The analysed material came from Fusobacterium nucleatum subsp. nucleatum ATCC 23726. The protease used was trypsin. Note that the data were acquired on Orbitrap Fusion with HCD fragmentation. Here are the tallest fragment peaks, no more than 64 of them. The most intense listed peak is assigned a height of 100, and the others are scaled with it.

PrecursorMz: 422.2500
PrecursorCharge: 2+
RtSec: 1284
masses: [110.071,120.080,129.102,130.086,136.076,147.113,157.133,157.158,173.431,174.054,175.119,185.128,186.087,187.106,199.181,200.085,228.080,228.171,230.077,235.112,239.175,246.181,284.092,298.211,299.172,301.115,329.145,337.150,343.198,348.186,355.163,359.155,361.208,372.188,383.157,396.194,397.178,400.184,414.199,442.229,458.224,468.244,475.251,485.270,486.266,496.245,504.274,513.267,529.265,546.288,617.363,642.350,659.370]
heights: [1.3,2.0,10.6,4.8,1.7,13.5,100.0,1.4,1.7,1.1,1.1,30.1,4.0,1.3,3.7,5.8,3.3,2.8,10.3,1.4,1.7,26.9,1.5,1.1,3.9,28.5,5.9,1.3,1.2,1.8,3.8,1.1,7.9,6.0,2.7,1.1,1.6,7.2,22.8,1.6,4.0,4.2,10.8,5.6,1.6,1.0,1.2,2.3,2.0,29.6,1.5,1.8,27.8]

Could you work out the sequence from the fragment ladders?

The precursor ion at m/z 422.2500 carries charge 2+, so its neutral mass is 842.485 Da.

y series, read from the C-terminus, beginning at water plus a proton (19.018):
y1 147.113: +128.095 = K
y2 246.181: +99.068 = V
y3 361.208: +115.027 = D
y4 475.251: +114.043 = N
y5 546.288: +71.037 = A
y6 659.370: +113.082 = L/I
How far from the last y ion to MH+? 184.12 = a mass that would fit A + L/I

In the b series, reading runs from the N-terminus and begins at a proton (1.007):
b2 185.128: +184.121 = a mass that would fit A + L/I
b3 298.211: +113.083 = L/I

These steps get as far as [184.121 Da]LANDVK, leaving the gaps open. L = Leu or Ile.

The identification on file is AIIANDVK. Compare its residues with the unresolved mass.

AI accounts for the 184.121 gap (calc. 184.121).
Peptide mass: 842.486 Da (calculated).

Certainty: confident, 99%
Assignments: 129.102 y(1)-H2O, 130.086 y(1)-NH3, 147.113 y(1), 157.133 a(2), 185.128 b(2), 186.087 internal AN, 228.171 y(2)-H2O, 230.077 internal ND, 246.181 y(2), 298.211 b(3), 299.172 internal IAN, 301.115 internal AND, 329.145 internal NDV, 343.198 y(3)-H2O, 361.208 y(3), 400.184 internal ANDV, 414.199 internal IAND, 458.224 y(4)-NH3, 475.251 y(4), 529.265 y(5)-NH3, 546.288 y(5), 642.350 y(6)-NH3, 659.370 y(6)